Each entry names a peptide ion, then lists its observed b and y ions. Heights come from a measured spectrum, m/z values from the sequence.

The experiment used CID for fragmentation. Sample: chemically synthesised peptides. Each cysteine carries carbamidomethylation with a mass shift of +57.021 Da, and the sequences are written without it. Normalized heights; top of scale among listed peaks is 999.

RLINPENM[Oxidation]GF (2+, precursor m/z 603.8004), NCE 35
223.1077 (40) = y2
270.1924 (20) = b2
370.1431 (70) = y3
383.2765 (380) = b3
419.2325 (10) = b7(2+)
484.1860 (180) = y4
492.7502 (330) = b8(2+)
497.3195 (999) = b4
521.2609 (310) = b9(2+)
594.3722 (100) = b5
710.2814 (789) = y6
723.4148 (180) = b6
824.3243 (330) = y7
837.4577 (120) = b7
937.4084 (20) = y8
984.4931 (110) = b8
1041.5146 (40) = b9

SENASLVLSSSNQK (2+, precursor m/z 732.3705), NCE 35
217.0819 (10) = b2
275.1714 (20) = y2
331.1248 (30) = b3
389.2143 (270) = y3
402.1619 (80) = b4
476.2463 (270) = y4
489.1940 (50) = b5
563.2784 (539) = y5
567.3117 (90) = y11(2+)
602.2780 (170) = b6
624.3331 (40) = y12(2+)
650.3104 (999) = y6
688.8544 (10) = y13(2+)
701.3464 (340) = b7
763.3945 (969) = y7
814.4305 (340) = b8
862.4629 (689) = y8
901.4625 (250) = b9
975.5469 (220) = y9
988.4946 (80) = b10
1062.5790 (240) = y10
1075.5266 (90) = b11
1133.6161 (50) = y11
1189.5696 (30) = b12
1247.6591 (30) = y12
1317.6281 (60) = b13

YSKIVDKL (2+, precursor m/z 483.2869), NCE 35
251.1026 (120) = b2
260.1969 (240) = y2
358.2393 (320) = y6(2+)
375.2238 (120) = y3
379.1976 (90) = b3
401.7553 (150) = y7(2+)
417.7396 (300) = b7(2+)
474.2922 (999) = y4
492.2816 (170) = b4
587.3763 (330) = y5
591.3501 (180) = b5
706.3770 (450) = b6
715.4713 (220) = y6
802.5033 (90) = y7
834.4720 (130) = b7

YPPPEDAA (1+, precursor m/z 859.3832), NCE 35
358.1761 (10) = b3
502.2144 (50) = y5
584.2715 (40) = b5
599.2672 (999) = y6
696.3199 (250) = y7
699.2985 (160) = b6
770.3356 (70) = b7

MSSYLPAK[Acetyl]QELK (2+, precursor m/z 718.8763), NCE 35
428.2504 (30) = y7(2+)
469.1751 (20) = b4
484.7924 (10) = y8(2+)
517.2980 (30) = y4
582.2592 (200) = b5
609.8401 (40) = y10(2+)
653.3561 (20) = y11(2+)
687.4036 (20) = y5
758.4407 (20) = y6
855.4935 (999) = y7
920.4546 (20) = b8
968.5775 (140) = y8
1048.5132 (10) = b9
1131.6409 (30) = y9
1177.5558 (10) = b10
1218.6729 (20) = y10
1290.6399 (20) = b11

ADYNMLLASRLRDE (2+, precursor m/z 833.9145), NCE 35
532.2725 (20) = y4
595.2181 (20) = b5
602.3293 (10) = y10(2+)
659.3508 (10) = y11(2+)
688.3737 (10) = y5
702.8745 (40) = b12(2+)
708.3021 (10) = b6
740.8824 (999) = y12(2+)
760.3879 (470) = b13(2+)
1135.5564 (20) = b10

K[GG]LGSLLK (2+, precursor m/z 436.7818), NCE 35
147.1128 (90) = y1
260.1969 (110) = y2
356.2292 (340) = b2
373.2809 (60) = y3
413.2507 (60) = b3
460.3130 (50) = y4
500.2827 (50) = b4
517.3344 (999) = y5
613.3668 (130) = b5
630.4185 (130) = y6
726.4509 (260) = b6